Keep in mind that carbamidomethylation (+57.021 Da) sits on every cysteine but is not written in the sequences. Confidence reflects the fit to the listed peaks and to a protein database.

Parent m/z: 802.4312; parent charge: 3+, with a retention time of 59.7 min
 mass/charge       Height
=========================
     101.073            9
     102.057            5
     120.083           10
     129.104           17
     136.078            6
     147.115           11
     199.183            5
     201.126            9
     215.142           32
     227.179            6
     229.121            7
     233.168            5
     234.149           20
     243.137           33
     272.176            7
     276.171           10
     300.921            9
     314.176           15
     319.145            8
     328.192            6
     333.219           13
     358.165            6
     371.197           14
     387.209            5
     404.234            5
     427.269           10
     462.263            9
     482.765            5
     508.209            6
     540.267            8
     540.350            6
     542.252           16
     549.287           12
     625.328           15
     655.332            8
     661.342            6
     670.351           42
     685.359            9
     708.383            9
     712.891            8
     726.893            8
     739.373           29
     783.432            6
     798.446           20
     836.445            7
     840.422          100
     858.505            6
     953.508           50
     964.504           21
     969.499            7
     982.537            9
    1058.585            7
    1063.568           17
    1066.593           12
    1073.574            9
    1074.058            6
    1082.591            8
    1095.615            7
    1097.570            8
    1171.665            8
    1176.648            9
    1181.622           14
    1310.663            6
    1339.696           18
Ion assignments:
101.073 → Imm-Q
102.057 → Imm-E
129.104 → y1-H2O+
136.078 → Imm-Y
147.115 → y1+
199.183 → int LI-CO
201.126 → int SL
215.142 → a2+
227.179 → int LI
229.121 → int DL
234.149 → y2+
243.137 → b2+
333.219 → y3+
358.165 → int LED
371.197 → b3+
462.263 → y4+
482.765 → b9-H2O++
508.209 → int TNYE
542.252 → int PSLED
625.328 → y5+
661.342 → b12-H2O++
670.351 → b12++
685.359 → b6+
726.893 → b13++
739.373 → y6+
783.432 → b14++
798.446 → b7+
840.422 → y7+
953.508 → y8+
982.537 → b9+
1066.593 → y9+
1073.574 → y19-NH3++
1095.615 → b10+
1181.622 → y10+
1310.663 → y11+
1339.696 → b12+
Possible identities:
1. LEQGEKLPSLEDLITNYEVSK | 0.99
Modifications: none; Monoisotopic mass: 2404.2373 Da; Error: +14.3 ppm; Backbone bonds with an ion: 16 of 20; Protein match: GntR family transcriptional regulator (yydK, A0A1D2KKU4); Species: Brochothrix thermosphacta

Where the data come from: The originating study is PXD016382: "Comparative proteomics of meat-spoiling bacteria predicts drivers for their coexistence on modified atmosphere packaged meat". Recorded for this sample: material: bacterial cells; medium: meat simulation medium; time: exponential growth phase. Digest: trypsin. These are HCD spectra acquired on Q Exactive HF-X.